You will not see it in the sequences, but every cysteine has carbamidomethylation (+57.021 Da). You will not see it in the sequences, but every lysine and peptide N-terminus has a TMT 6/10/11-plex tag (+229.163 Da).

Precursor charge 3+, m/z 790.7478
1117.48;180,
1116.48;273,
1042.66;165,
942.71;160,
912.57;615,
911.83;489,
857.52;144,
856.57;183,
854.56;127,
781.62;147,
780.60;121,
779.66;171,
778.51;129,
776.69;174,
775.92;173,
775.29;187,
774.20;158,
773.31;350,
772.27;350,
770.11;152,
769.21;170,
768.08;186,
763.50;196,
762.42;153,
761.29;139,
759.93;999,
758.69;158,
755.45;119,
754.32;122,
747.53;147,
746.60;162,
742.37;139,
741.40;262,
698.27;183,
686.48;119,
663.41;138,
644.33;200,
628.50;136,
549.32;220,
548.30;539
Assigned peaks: y4 (548.30), b15++ (911.83), y9 (1116.48), b5 (741.40), y4 13C (549.32), b6 (856.57), y9 13C (1117.48), b8 (1042.66), y6 (762.42), b5 13C (742.37), y5 (663.41), b14++ (854.56)
Peptide: SPTLIDGELVGCHVDLRPY, very likely
Elemental formula: C102[13C]4H169N26[15N]O32S
Calculated mass: 2369.2252 Da
Share of listed intensity explained: 32%
Backbone bonds with an ion: 7 of 18
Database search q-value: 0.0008
Measured neutral mass: 2369.222 Da
Order not shown by the fragments: S1-I5, G7-E8, L9-V10, G11-H13, L16-Y19

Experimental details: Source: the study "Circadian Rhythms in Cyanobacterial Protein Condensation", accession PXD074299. Organism: Synechococcus elongatus PCC 7942 = FACHB-805. Recorded for this sample: strain: PCC 7942; time: dawn; extract: insoluble pellet fraction. Protease for the digest: trypsin. Mass spectrometer Orbitrap Fusion Lumos, fragmentation CID. MS2 resolution: low (0.5 m/z tolerance).